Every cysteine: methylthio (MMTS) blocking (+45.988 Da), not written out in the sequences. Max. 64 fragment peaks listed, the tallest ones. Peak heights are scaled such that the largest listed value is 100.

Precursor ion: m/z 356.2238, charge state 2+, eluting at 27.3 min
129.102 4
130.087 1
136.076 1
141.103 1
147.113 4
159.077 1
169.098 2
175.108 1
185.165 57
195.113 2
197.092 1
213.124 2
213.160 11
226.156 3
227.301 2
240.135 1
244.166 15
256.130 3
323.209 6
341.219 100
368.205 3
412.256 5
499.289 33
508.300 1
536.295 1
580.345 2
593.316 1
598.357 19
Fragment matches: 147.113 = y_1 +K | 244.166 = y_2 +P | 341.219 = y_3 +P | 412.256 = y_4 +A | 499.289 = y_5 +S | 598.357 = y_6 +V | 213.160 = b_2 +IV | 129.102 = y_1-H2O | 130.087 = y_1-NH3 | 226.156 = y_2-H2O | 323.209 = y_3-H2O | 580.345 = y_6-H2O | 185.165 = a_2 | 141.103 = int AP-CO | 159.077 = int SA | 169.098 = int AP | 195.113 = int PP | 256.130 = int SAP
Likeliest peptide: IVSAPPK - 99%
Elemental formula: C33H58N8O9
Calculated monoisotopic mass: 710.4327 Da
Bond coverage: 6 of 6
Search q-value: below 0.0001
Observed mass: 710.433 Da
Order not shown by the fragments: none

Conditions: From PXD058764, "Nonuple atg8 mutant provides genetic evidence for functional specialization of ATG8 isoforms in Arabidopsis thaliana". Sample organism: Arabidopsis thaliana. Conditions of this sample: strain: Col-0; material: seedlings, 7-day-old; extract: streptavidin pull-down of biotinylated proteins, on-bead trypsin digest. Digestion was done with trypsin. Fragmentation: HCD; instrument: Orbitrap Exploris 480.